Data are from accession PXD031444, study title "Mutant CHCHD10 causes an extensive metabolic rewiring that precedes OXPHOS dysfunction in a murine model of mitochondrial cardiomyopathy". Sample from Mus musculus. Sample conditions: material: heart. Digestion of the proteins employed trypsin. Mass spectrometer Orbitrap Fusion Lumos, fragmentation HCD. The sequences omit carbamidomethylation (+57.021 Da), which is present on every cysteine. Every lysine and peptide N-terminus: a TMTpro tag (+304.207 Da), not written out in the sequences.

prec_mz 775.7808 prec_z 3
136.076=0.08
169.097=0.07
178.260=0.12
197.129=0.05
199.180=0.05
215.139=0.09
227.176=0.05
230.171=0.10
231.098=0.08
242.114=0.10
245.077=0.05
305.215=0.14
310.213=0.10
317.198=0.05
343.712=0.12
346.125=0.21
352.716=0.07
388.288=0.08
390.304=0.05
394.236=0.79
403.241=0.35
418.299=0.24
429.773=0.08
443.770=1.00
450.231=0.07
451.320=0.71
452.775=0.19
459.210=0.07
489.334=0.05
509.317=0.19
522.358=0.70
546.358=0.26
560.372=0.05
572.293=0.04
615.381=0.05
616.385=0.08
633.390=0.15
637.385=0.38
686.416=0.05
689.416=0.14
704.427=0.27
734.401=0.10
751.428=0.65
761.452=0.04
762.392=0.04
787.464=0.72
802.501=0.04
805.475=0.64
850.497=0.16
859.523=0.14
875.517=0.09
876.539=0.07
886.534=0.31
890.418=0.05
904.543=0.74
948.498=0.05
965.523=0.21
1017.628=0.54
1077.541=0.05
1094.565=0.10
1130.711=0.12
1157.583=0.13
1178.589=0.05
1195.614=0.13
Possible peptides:
1. IQSATVLLTEDVNDAK (0.99)
Modifications: only the fixed ones | Formula: C89[13C]14H175N21[15N]4O34 | Monoisotopic mass: 2324.3084 Da | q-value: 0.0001 | Protein: F-box only protein 22 (Fbxo22, Q78JE5) | Position in protein: 284-299 | Species: Mus musculus | Observed mass: 2324.321 Da | Order not fixed by the main ion series: none
Fragment ions: [(197.129, "int LT-H2O"), (199.180, "int LL-CO"), (215.139, "int LT"), (227.176, "int LL"), (231.098, "int TE"), (245.077, "int ED"), (305.215, "whole tag"), (346.125, "int TED"), (390.304, "a1"), (418.299, "b1"), (451.320, "y1"), (459.210, "int LTED"), (522.358, "y2"), (546.358, "b2"), (615.381, "b3-H2O"), (633.390, "b3"), (637.385, "y3"), (686.416, "b4-H2O"), (704.427, "b4"), (734.401, "y4-NH3"), (751.428, "y4"), (787.464, "b5-H2O"), (805.475, "b5"), (850.497, "y5"), (886.534, "b6-H2O"), (904.543, "b6"), (948.498, "y6-NH3"), (965.523, "y6"), (1017.628, "b7"), (1077.541, "y7-NH3"), (1094.565, "y7"), (1130.711, "b8"), (1178.589, "y8-NH3"), (1195.614, "y8")]